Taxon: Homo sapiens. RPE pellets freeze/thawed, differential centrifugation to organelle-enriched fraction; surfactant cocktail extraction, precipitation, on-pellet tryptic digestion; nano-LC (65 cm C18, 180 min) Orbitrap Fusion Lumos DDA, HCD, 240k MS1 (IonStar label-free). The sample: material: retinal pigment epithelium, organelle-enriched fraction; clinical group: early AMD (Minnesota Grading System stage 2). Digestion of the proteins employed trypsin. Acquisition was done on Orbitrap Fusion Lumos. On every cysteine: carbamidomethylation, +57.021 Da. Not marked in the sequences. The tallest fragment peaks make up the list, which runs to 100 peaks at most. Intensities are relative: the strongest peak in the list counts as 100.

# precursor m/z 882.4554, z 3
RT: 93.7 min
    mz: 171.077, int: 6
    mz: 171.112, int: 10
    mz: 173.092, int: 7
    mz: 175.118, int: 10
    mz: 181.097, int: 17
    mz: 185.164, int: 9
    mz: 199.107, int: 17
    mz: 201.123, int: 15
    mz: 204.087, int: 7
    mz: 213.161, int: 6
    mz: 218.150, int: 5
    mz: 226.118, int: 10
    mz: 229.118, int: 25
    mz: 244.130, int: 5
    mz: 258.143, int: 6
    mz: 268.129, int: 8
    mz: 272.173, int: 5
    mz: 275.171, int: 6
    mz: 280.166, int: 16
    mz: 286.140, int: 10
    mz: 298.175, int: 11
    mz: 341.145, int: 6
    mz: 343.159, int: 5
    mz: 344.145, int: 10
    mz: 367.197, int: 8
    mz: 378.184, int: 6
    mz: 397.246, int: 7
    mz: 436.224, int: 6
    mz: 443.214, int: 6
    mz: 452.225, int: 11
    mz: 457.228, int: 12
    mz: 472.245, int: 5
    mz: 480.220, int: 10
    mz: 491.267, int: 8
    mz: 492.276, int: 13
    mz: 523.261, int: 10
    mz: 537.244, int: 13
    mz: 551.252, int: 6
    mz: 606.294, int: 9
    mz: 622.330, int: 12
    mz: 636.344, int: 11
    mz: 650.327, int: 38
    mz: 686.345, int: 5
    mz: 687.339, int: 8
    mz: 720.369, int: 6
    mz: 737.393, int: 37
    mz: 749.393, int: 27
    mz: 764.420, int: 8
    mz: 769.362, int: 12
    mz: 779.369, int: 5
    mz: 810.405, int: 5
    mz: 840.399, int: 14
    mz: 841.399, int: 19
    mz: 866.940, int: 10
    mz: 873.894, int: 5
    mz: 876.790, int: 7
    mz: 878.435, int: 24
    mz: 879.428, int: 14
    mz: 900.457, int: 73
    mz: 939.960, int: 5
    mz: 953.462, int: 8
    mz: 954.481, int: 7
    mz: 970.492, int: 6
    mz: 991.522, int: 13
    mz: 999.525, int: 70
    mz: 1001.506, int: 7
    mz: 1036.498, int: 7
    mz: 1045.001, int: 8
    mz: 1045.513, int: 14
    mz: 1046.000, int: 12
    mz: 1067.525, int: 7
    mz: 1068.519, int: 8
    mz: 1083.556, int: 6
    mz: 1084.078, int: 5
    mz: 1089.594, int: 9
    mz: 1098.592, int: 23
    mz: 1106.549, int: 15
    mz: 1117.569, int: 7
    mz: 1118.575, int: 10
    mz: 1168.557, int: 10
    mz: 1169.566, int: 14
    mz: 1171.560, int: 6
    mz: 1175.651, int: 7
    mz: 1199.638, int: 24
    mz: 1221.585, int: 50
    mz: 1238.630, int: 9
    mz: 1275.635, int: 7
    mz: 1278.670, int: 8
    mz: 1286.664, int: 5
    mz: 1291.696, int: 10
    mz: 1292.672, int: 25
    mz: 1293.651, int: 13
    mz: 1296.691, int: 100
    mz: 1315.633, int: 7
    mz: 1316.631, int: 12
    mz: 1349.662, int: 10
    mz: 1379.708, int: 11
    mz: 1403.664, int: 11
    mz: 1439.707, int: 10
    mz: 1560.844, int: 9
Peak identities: 171.112 internal GL, 175.118 y1, 181.097 internal PT-H2O, 185.164 internal LV-CO, 199.107 internal PT, 201.123 a2, 213.161 internal LV, 229.118 b2, 244.130 internal DK, 280.166 internal PTV-H2O, 298.175 internal PTV, 343.159 b3, 344.145 internal LDD, 397.246 internal PTVV, 436.224 y3, 452.225 a4, 457.228 internal VELD, 480.220 b4, 491.267 y8-H2O++, 523.261 y4, 537.244 b5, 622.330 a6, 636.344 y5, 650.327 b6, 720.369 y6-NH3, 737.393 y6, 749.393 b7, 876.790 prec-NH3+++, 878.435 b8, 900.457 y7, 991.522 b9, 999.525 y8, 1098.592 y9, 1106.549 b10, 1199.638 y10, 1221.585 b11, 1278.670 y11-H2O, 1296.691 y11, 1349.662 b12
Assignment: VENHGLVELDDKPTVVYTISNFR
Probability: 99%
Elemental formula: C118H185N31O38
Theoretical neutral mass: 2644.3497 Da
Precursor error: -2.0 ppm
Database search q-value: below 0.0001
From protein: Interphotoreceptor matrix proteoglycan 2 (IMPG2, Q9BZV3)
Residues: 333-355
Measured neutral mass: 2644.344 Da
Residues whose order the peaks leave open: V1-E2, N21-F22